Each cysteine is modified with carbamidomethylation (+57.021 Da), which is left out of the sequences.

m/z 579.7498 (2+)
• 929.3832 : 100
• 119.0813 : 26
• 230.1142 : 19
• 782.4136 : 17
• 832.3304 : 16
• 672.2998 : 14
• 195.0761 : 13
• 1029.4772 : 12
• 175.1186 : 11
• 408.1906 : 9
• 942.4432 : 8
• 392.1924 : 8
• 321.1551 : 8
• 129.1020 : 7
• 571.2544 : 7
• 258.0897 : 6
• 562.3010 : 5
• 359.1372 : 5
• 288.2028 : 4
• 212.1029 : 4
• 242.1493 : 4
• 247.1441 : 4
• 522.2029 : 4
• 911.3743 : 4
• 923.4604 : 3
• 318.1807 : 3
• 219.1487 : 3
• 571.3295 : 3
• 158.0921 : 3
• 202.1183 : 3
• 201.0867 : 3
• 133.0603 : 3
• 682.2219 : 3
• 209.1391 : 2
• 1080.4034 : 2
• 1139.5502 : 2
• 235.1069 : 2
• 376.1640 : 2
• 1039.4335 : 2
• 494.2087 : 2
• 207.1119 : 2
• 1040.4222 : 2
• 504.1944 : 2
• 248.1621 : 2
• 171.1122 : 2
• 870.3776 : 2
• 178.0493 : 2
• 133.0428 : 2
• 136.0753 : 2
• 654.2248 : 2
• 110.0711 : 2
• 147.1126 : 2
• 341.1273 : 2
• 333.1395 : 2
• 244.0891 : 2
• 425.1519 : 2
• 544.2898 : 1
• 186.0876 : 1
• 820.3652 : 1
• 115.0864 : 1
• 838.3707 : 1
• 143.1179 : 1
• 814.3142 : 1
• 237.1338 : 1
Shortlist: {"TQPCTYCTK": "99%"}
Mods: only the fixed ones | Elemental formula: C47H75N13O17S2 | Theoretical neutral mass: 1157.4845 Da | Mass error: +0.4 ppm | Intensity explained: 53% | Bond coverage: 7 of 8 | Order taken from the database: T1-Q2
What each peak is: y1-H2O at 129.10 | Imm-C(cam) at 133.04 | Imm-Y at 136.08 | y1 at 147.11 | a2 at 202.12 | b2-H2O at 212.10 | b2 at 230.11 | y2 at 248.16 | int(PC) at 258.09 | int(PCT-H2O) at 341.13 | int(PCT) at 359.14 | y3 at 408.19 | int(CTY) at 425.15 | int(PCTY) at 522.20 | y4 at 571.25 | y5 at 672.30 | y6-H2O at 814.31 | y6 at 832.33 | y7-H2O at 911.37 | y7 at 929.38 | y8-H2O at 1039.43 | y8-NH3 at 1040.42
Further peaks fit a co-eluting peptide: KSCPNPGEIR (2+), giving y1 at 175.12 | y2 at 288.20 | b3 at 376.16 | y7 at 782.41 | b8 at 870.38 | y8 at 942.44 | y9 at 1029.48

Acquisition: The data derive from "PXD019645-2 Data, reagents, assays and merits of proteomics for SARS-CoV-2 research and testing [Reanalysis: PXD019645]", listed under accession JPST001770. Protein cleavage by trypsin. Measured on Orbitrap Fusion Lumos.